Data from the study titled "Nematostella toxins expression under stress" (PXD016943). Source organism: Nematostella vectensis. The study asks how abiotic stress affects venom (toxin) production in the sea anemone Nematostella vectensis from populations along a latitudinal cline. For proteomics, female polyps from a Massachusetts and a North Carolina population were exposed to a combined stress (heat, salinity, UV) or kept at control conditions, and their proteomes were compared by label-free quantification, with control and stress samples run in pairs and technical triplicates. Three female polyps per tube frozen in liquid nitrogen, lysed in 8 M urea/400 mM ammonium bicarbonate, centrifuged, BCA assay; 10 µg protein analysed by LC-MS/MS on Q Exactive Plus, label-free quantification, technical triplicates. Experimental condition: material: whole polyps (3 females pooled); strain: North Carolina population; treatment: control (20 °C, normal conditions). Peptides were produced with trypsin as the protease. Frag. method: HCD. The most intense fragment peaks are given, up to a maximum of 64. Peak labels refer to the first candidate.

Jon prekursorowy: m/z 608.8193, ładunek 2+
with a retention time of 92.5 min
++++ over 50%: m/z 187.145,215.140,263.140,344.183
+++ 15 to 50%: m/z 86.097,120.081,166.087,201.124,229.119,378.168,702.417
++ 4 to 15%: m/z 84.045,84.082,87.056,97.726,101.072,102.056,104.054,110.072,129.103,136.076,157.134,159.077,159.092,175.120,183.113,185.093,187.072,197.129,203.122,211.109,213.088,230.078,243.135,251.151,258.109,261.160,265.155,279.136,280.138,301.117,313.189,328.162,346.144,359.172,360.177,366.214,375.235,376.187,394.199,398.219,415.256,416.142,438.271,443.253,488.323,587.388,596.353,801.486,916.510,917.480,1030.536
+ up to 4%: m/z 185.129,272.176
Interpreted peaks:
ion	m/z
imm L/I	86.097
imm N	87.056
a2	159.077
y1	175.120
b2	187.072
b3	301.117
y3	375.235
b4	416.142
y4	488.323
y5	587.388
y6	702.417
y7	801.486
y8	916.510
Assignment: DANDVDVLSIR
Confidence in the match: 0.99
Not ruled out: none close
Modified residues: none
Theoretical neutral mass: 1215.6095 Da
Intensity explained: 19%
Bonds covered: 8 of 10
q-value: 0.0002
Observed mass: 1215.624 Da
Residues whose order the peaks leave open: D1-A2, S9-I10